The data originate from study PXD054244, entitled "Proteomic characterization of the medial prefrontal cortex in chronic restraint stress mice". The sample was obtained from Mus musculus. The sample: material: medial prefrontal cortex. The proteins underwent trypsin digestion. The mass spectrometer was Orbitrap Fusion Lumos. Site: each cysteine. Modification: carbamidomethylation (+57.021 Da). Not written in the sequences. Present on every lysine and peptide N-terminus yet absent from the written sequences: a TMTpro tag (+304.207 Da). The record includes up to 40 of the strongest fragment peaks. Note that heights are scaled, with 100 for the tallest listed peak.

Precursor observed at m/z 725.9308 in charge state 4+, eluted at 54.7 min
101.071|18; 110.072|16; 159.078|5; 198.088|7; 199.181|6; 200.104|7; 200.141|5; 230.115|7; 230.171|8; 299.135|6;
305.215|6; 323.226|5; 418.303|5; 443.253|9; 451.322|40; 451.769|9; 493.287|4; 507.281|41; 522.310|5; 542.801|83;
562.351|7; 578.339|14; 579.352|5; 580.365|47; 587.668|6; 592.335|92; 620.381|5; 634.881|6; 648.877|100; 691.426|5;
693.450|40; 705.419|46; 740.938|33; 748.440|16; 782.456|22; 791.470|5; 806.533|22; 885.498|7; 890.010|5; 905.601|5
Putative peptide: IMAQHQAVLLATQSAQVLLEK, high, 99%
Formula: C117[13C]14H224N30[15N]4O36S | Theoretical neutral mass: 2899.6814 Da | Intensity explained: 89% | Protein: Dystonin (Dst, Q91ZU6)
Fragment matches: {"imm. Q": 101.07, "imm. H": 110.07, "int. SA": 159.08, "int. AQ": 200.10, "int. TQ": 230.12, "tag ion": 305.22, "b1": 418.30, "b5++": 443.25, "y1": 451.32, "b6++": 507.28, "b7++": 542.80, "y2-H2O": 562.35, "y2": 580.37, "b8++": 592.34, "b3": 620.38, "b9++": 648.88, "y3": 693.45, "b10++": 705.42, "b11++": 740.94, "b4": 748.44, "b12-H2O++": 782.46, "b12++": 791.47, "y4": 806.53, "b5": 885.50, "b14-H2O++": 890.01, "y5": 905.60}